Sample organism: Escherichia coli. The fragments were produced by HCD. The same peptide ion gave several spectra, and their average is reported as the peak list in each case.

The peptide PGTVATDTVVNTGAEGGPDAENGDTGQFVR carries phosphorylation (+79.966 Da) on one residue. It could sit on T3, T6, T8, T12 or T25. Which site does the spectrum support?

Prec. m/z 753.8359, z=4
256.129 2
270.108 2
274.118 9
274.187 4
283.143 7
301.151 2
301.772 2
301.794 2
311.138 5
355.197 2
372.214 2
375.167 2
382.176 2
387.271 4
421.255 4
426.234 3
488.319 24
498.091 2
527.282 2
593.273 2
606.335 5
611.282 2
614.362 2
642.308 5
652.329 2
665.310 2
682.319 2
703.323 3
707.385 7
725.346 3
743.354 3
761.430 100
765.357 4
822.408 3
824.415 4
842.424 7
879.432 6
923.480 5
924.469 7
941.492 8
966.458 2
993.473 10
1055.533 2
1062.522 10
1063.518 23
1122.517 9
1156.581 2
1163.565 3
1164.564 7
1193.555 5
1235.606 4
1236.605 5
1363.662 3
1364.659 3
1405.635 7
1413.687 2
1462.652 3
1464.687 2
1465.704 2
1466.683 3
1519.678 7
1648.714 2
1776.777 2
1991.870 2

With the modification at T12, the peptide reads PGTVATDTVVNT(+79.97)GAEGGPDAENGDTGQFVR. Judged by b8 at 743.354, b9 at 842.424 and b10 at 941.492, the fit is to T12 and not to T8. It is T12, and not T6, that fits b7 at 642.308, b9 at 842.424 and b10 at 941.492. The evidence from b7 at 642.308, b9 at 842.424 and b10 at 941.492 fits T12 and not T3.

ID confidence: very strong
What each peak is:
y2	274.187
y3	421.255
y5	606.335
y6	707.385
y7	822.408
y8	879.432
y9	993.473
y10	1122.517
y11	1193.555
y13	1405.635
y13^2	703.323
y14	1462.652
y15	1519.678
y16	1648.714
y18	1776.777
b3	256.129
b4	355.197
b5	426.234
b6	527.282
b7	642.308
b8	743.354
b9	842.424
b10	941.492
b11	1055.533
b8-18	725.346
b9-18	824.415
b10-18	923.480
internal-GPD	270.108